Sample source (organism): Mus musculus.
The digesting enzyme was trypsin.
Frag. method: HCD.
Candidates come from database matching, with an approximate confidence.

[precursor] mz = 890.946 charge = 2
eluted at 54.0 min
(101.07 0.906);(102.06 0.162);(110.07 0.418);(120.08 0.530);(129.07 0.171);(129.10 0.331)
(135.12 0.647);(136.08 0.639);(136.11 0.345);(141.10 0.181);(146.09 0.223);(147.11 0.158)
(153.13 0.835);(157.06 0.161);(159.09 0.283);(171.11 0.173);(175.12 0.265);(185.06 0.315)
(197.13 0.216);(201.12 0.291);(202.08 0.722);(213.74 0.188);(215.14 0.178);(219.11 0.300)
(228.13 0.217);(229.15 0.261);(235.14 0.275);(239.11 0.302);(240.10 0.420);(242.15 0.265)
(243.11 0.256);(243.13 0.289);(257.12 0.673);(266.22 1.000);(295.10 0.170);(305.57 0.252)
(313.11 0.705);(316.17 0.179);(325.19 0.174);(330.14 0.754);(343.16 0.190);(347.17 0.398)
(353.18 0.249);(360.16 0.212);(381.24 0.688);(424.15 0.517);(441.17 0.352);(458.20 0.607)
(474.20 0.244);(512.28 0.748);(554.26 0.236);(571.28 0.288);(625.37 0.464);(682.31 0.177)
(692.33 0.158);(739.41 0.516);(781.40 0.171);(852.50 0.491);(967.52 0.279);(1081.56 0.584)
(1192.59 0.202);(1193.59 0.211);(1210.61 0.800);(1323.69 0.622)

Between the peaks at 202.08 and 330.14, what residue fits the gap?
The gap comes to 128.06. The residue that fits is glutamine (Q), residue mass 128.06.

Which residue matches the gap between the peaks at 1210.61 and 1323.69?
The separation is 113.08, consistent with leucine or isoleucine (L/I) at residue mass 113.08.

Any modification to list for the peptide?
Yes, it is modified: a heavy SILAC label on K15.

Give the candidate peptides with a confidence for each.
SNQQLENDLNLMDIK[Label:13C(6)]
Assignment confidence: 99%

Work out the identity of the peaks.
153.13 (y1) | 266.22 (y2) | 381.24 (y3) | 512.28 (y4) | 625.37 (y5) | 739.41 (y6) | 852.50 (y7) | 967.52 (y8) | 1081.56 (y9) | 1210.61 (y10) | 1323.69 (y11) | 202.08 (b2) | 330.14 (b3) | 458.20 (b4) | 571.28 (b5) | 135.12 (y1-H2O) | 136.11 (y1-NH3) | 1192.59 (y10-H2O) | 1193.59 (y10-NH3) | 781.40 (y13-H2O²⁺) | 185.06 (b2-NH3) | 313.11 (b3-NH3) | 441.17 (b4-NH3) | 554.26 (b5-NH3) | 215.14 (int LE-CO) | 228.13 (int LN) | 242.15 (int QL) | 243.11 (int NQ) | 243.13 (int LE) | 257.12 (int QQ) | 343.16 (int NDL) | 360.16 (int LMD) | 474.20 (int NLMD) | 101.07 (imm(Q)) | 102.06 (imm(E))

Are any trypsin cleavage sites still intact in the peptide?
No, none.

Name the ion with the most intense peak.
Ion: y2. m/z: 266.22. Corresponds to the last 2 residues (IK), charge 1+.

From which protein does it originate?
Ras GTPase-activating-like protein IQGAP1 (Iqgap1, Q9JKF1), residues 902 to 916.